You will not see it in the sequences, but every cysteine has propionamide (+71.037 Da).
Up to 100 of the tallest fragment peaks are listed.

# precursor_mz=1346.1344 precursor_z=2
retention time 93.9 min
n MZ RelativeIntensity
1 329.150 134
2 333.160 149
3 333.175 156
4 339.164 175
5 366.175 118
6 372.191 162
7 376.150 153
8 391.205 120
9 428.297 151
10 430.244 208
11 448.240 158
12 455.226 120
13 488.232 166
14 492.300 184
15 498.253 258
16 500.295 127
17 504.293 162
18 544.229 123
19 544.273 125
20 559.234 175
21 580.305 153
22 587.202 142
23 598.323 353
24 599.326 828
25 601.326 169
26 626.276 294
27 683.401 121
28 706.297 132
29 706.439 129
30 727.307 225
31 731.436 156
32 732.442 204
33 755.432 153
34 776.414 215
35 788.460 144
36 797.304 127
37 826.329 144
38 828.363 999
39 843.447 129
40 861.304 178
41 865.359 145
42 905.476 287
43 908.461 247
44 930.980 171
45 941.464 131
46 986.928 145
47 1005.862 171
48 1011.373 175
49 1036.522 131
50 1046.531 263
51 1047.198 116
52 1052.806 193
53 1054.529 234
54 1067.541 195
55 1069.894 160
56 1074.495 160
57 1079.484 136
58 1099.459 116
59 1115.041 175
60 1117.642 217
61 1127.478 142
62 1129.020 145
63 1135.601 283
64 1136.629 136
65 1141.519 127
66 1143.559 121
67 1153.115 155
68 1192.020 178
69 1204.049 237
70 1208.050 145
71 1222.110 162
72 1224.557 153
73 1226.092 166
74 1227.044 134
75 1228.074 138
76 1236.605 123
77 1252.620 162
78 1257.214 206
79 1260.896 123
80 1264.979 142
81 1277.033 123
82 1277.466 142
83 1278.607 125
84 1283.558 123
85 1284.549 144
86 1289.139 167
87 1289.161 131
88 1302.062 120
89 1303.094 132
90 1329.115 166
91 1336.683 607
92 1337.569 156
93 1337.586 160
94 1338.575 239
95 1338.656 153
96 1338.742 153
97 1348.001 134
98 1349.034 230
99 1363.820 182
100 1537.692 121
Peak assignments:
828.363: y7
626.276: y5
905.476: b9
1204.049: y22^2
1054.529: y9
727.307: y6
372.191: b4
1074.495: y19^2
941.464: y8
1036.522: y9-H2O
544.273: b6
455.226: b5-H2O
Proposed sequence: GQVSTATFLESCGVADLITTCYGGR, probability 90%
Modified residues: only the fixed ones | Elemental formula: C114H183N31O40S2 | Calculated mass: 2690.2680 Da | Precursor mass error: -5.1 ppm | Share of listed intensity explained: 17% | Cleavages seen: 9 of 24 | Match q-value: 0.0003 | Protein: Glycerol-3-phosphate dehydrogenase 1-like protein (GPD1L, Q8N335) | Protein positions: 247-271 | Taxon: Homo sapiens | Precursor neutral mass: 2690.254 Da

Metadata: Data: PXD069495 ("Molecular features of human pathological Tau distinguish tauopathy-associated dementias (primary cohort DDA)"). The sample was sourced from Homo sapiens. Experimental condition: material: cerebral cortex; clinical group: chronic traumatic encephalopathy; extract: sarkosyl-insoluble fraction. The proteins were cleaved with trypsin. Tandem mass spectra were obtained on timsTOF Pro.